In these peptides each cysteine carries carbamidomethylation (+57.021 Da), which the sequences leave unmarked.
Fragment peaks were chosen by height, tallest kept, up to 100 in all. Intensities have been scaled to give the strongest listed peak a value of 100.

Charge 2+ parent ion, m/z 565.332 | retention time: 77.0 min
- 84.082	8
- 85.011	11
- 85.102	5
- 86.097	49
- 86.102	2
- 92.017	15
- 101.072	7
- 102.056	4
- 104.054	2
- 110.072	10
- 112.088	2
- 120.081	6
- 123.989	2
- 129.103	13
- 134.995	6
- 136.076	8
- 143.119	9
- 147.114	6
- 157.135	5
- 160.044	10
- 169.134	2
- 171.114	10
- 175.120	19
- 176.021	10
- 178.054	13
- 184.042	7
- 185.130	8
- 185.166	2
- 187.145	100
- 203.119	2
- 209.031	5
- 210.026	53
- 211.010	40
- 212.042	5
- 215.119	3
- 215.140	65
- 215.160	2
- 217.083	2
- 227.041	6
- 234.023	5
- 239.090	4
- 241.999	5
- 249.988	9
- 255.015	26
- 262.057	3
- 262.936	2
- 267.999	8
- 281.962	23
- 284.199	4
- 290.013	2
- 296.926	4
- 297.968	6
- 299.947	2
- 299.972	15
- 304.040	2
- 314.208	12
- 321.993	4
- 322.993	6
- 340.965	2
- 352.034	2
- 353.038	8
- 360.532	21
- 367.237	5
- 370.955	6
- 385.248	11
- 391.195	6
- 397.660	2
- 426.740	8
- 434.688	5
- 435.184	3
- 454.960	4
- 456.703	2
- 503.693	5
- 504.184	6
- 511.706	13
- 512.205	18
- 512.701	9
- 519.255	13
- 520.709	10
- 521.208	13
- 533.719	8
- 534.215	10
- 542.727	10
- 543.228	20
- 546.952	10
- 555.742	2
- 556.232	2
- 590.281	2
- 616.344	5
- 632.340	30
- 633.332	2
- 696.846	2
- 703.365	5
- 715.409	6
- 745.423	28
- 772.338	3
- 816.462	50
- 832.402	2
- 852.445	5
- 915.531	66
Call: TIVAIIQSER (99%)
Elemental formula: C49H88N14O16; Theoretical neutral mass: 1128.6503 Da; Cleavages seen: 7 of 9; Order taken from the database: T1-I2, S8-E9
Matched peaks: 187.145 (a2), 915.531 (y8), 215.140 (b2), 816.462 (y7), 86.097 (imm L/I), 632.340 (y5), 745.423 (y6), 175.120 (y1), 519.255 (y4), 314.208 (b3), 385.248 (b4), 171.114 (int(VA)), 143.119 (int(VA-CO)), 185.130 (int(AI)), 101.072 (imm Q), 391.195 (y3), 367.237 (b4-H2O), 157.135 (int(AI-CO)), 284.199 (int(IVA)), 102.056 (imm E), 112.088 (imm R-NH3), 217.083 (int(SE))

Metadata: Digest: trypsin. Mass spectrometer used: Q Exactive.